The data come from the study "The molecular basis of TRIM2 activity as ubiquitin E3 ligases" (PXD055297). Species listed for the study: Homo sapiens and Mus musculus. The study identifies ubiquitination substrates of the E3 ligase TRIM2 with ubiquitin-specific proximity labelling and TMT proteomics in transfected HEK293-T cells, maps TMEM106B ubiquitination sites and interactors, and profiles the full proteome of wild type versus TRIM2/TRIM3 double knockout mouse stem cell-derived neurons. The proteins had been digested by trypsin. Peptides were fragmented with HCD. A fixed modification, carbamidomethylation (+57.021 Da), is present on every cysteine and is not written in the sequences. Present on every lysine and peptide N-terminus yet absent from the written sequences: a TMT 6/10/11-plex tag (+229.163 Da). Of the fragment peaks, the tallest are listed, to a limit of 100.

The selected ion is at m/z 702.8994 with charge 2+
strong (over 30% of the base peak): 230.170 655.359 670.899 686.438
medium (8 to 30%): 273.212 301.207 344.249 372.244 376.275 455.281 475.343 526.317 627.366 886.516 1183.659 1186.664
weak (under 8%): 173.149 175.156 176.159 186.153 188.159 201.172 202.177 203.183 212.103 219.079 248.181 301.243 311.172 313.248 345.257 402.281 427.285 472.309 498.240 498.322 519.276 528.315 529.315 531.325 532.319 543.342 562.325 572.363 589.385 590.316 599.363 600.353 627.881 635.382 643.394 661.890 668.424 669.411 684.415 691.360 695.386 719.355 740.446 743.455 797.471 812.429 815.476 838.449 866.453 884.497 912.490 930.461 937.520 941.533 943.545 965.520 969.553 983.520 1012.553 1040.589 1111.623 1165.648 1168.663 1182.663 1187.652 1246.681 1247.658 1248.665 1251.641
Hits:
#1 AAM(+15.99)AEPNVK - confident, 99%
Formula: C55[13C]8H107N13[15N]2O18S
Precursor mass error: -0.4 ppm
Intensity explained: 72%
Source protein: Squalene monooxygenase (Sqle, P52019)
Location: 234-242
Protein's organism: Mus musculus
Measured neutral mass: 1403.784 Da
Order taken from the database: none
Fragment annotation:
whole tag	230.170
a1	273.212
b1	301.207
internal-PNV	311.172
a2	344.249
b2	372.244
y1	376.275
b3-CH4SO	455.281
y2	475.343
b3	519.276
b4-CH4SO	526.317
y3-NH3	572.363
y3	589.385
b4	590.316
b5-CH4SO	655.359
y4-H2O	668.424
y4-NH3	669.411
precursor-CH4SO++	670.899
y4	686.438
a5	691.360
b5	719.355
y5-H2O	797.471
y5	815.476
b7-CH4SO	866.453
y6	886.516
b7	930.461
b8-CH4SO	965.520
y7-CH4SO	969.553
y8-CH4SO	1040.589